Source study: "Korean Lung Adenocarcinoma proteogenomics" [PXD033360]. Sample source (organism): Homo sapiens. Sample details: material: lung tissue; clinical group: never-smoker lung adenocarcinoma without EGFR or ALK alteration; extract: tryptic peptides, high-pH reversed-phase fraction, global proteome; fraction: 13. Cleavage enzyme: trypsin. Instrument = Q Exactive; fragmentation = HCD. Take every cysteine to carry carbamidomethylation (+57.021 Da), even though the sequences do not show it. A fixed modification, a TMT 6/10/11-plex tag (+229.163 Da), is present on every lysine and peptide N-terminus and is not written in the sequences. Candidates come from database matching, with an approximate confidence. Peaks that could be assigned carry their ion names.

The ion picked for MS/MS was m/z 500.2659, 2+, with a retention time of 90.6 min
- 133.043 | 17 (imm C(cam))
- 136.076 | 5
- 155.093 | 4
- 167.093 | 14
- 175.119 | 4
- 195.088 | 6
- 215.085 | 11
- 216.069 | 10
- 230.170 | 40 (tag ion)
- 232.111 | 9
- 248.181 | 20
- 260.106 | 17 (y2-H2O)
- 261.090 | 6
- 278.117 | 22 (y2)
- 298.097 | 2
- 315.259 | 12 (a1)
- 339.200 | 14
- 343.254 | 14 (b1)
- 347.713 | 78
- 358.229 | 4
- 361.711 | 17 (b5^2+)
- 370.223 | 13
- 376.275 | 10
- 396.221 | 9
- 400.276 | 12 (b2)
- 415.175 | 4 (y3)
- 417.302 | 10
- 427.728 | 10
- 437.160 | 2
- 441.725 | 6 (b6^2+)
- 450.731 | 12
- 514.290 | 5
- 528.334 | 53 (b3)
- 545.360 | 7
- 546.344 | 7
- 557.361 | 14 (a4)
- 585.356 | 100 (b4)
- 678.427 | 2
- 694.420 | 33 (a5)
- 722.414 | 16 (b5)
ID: IGQGHCV (prob. 0.99)
Modifications: only the fixed ones
Elemental formula: C39[13C]4H71N12[15N]O12S
Share of listed intensity explained: 58%
Bonds covered: 6 of 6
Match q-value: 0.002
Source protein: Fibrillin-1 (FBN1, P35555)
Observed mass: 998.517 Da
Cleavage: one end was not made by the enzyme
Residues the ladder does not order: none